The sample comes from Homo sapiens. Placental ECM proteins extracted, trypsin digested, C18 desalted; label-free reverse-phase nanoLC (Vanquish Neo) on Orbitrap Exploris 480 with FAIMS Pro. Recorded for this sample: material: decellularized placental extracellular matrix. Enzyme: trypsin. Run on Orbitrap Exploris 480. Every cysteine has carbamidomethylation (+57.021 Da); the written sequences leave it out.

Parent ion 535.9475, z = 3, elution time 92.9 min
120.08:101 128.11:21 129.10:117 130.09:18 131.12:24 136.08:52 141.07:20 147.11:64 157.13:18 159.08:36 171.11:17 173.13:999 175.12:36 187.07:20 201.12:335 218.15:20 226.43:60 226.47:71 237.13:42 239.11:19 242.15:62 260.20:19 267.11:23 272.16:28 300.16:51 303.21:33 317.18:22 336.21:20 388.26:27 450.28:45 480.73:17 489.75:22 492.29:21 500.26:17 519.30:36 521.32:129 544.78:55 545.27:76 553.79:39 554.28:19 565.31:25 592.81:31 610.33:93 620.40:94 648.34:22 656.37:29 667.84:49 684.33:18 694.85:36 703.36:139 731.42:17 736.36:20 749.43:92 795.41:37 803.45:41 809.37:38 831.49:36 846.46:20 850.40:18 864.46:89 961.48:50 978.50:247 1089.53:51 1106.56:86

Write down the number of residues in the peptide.
Residues: 14.

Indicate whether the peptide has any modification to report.
No.

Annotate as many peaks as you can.
147.11 y1, 303.21 y2, 450.28 y3, 521.32 y4, 620.40 y5, 749.43 y6, 864.46 y7, 978.50 y8, 489.75 y8^2+, 1106.56 y9, 553.79 y9^2+, 610.33 y10^2+, 667.84 y11^2+, 703.36 y12^2+, 201.12 b2, 272.16 b3, 129.10 y1-H2O, 130.09 y1-NH3, 731.42 y6-H2O, 846.46 y7-H2O, 961.48 y8-NH3, 1089.53 y9-NH3, 544.78 y9-H2O^2+, 545.27 y9-NH3^2+, 694.85 y12-NH3^2+, 173.13 a2, 159.08 int. AD-CO, 171.11 int. VA, 187.07 int. AD, 242.15 int. LQ, 300.16 int. LAD, 120.08 imm(F)

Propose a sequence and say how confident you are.
SLADLQNDEVAFRK
Probability: 0.99

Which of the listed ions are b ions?
b2 and b3.

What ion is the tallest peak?
Assignment for m/z 173.13: a2, i.e. the first 2 residues (SL), charge 1+, minus CO.